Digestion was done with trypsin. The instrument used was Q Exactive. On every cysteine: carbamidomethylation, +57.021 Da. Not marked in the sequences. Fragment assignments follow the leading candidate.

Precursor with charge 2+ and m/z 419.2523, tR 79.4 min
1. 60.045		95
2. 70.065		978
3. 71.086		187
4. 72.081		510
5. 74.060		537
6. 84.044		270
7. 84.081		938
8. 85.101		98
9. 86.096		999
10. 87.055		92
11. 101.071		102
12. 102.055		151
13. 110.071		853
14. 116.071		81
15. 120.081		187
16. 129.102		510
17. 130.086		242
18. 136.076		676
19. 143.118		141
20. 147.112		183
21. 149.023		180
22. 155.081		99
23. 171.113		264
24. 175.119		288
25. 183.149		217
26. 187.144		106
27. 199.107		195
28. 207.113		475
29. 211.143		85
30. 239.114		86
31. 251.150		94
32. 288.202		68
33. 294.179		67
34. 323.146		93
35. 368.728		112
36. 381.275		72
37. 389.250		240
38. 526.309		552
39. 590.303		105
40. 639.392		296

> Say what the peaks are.
70.07 = imm. P | 74.06 = a1 | 86.10 = imm. L/I | 110.07 = imm. H | 171.11 = a2 | 175.12 = y1 | 183.15 = internal-PL-CO | 199.11 = b2 | 211.14 = internal-PL | 239.11 = internal-HT | 251.15 = internal-LH | 288.20 = y2 | 294.18 = b3-H2O | 368.73 = y6^2+ | 389.25 = y3 | 526.31 = y4 | 639.39 = y5

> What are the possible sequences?
TPLHTLR
Chance of being right: 0.99
Other contenders: n/a